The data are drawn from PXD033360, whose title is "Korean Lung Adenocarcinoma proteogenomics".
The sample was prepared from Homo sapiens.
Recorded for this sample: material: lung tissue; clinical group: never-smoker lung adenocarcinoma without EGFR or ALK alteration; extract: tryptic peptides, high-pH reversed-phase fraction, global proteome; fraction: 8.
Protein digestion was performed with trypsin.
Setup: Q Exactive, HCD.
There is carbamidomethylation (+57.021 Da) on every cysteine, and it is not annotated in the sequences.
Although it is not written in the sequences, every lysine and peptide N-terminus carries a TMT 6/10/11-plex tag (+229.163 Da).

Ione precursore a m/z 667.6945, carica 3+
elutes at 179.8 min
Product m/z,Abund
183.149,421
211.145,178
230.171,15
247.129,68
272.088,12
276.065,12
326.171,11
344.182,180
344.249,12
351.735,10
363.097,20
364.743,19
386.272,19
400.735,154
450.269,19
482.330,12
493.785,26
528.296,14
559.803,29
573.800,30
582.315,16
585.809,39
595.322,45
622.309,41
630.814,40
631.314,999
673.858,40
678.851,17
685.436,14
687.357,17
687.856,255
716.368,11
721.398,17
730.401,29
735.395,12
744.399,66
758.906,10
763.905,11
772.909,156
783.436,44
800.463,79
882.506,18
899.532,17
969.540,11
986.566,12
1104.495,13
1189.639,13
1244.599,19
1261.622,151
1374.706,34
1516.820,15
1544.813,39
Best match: RLWDVSCDLLGLPID
Est. probability: 99%
Mods: only the fixed ones | Calculated monoisotopic mass: 2000.0604 Da | Explained intensity: 89% | Taxon: Homo sapiens | Precursor neutral mass: 2000.062 Da | Order not fixed by the main ion series: L2-W3, I14-D15
Ions assigned: 183.15 [LP-CO internal], 211.15 [LP internal], 230.17 [intact tag], 247.13 [y(2)], 276.07 [CD internal], 326.17 [y(3)-H2O], 344.18 [y(3)], 363.10 [SCD internal], 386.27 [b(1)], 400.74 [b(4) 2+], 450.27 [b(5) 2+], 482.33 [b(2)-NH3], 493.79 [b(6) 2+], 573.80 [b(7) 2+], 622.31 [b(8)-H2O 2+], 631.31 [b(8) 2+], 678.85 [b(9)-H2O 2+], 685.44 [b(3)], 687.86 [b(9) 2+], 735.40 [b(10)-H2O 2+], 744.40 [b(10) 2+], 763.91 [b(11)-H2O 2+], 772.91 [b(11) 2+], 783.44 [b(4)-NH3], 800.46 [b(4)], 882.51 [b(5)-NH3], 899.53 [b(5)], 969.54 [b(6)-NH3], 986.57 [b(6)], 1244.60 [b(8)-NH3], 1261.62 [b(8)], 1374.71 [b(9)], 1516.82 [a(11)], 1544.81 [b(11)]